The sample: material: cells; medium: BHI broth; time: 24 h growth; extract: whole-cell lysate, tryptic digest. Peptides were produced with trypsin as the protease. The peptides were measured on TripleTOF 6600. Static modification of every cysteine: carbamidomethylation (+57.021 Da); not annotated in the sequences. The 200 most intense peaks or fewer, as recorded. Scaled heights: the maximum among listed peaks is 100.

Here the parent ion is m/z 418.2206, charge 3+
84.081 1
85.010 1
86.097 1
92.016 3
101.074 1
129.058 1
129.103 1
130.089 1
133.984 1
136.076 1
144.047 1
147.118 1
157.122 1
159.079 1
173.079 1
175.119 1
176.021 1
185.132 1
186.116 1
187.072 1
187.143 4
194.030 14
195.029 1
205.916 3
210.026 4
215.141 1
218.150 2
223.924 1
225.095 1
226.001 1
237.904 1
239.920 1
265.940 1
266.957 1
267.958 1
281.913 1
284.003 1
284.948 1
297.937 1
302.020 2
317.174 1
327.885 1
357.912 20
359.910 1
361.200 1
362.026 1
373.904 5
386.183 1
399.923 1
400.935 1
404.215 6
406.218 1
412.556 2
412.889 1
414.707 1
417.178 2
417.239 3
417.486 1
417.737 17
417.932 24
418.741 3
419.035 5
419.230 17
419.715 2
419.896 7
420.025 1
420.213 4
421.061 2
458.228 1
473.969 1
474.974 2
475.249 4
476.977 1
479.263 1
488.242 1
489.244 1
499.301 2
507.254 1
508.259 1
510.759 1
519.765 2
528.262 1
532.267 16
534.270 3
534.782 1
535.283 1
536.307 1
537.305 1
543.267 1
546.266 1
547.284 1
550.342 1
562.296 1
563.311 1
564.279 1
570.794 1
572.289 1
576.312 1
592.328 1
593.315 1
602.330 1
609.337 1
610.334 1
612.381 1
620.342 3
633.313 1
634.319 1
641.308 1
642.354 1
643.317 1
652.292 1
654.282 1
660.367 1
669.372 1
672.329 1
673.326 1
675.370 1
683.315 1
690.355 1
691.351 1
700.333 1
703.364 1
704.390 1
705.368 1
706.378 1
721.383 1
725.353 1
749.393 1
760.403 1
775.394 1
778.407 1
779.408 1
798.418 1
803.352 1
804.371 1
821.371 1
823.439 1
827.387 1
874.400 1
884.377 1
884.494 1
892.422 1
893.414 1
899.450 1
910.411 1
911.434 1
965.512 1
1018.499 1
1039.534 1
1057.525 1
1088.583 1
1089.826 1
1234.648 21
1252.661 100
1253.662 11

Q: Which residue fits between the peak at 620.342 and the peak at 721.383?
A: The separation is 101.041, consistent with threonine (T) at residue mass 101.048.

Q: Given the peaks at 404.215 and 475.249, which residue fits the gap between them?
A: That is a gap of 71.034, so it matches alanine (A) (residue mass 71.037).

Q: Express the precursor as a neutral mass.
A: 1251.640 Da, i.e. (m/z − 1.00728) × 3.

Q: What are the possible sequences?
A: TIKGYGTGAGEAK (99%)

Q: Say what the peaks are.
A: 218.15 is y2 | 404.22 is y4 | 475.25 is y5 | 519.77 is y11++ | 576.31 is y12++ | 215.14 is b2 | 620.34 is b6 | 721.38 is b7 | 361.20 is b7++ | 778.41 is b8 | 129.10 is y1-H2O | 458.23 is y5-NH3 | 672.33 is y8-H2O | 892.42 is y10-H2O | 510.76 is y11-H2O++ | 602.33 is b6-H2O | 760.40 is b8-H2O | 187.14 is a2 | 1252.66 is precursor | 84.08 is Imm-K-NH3 | 86.10 is Imm-L/I | 136.08 is Imm-Y | 1253.66 is precursor 13C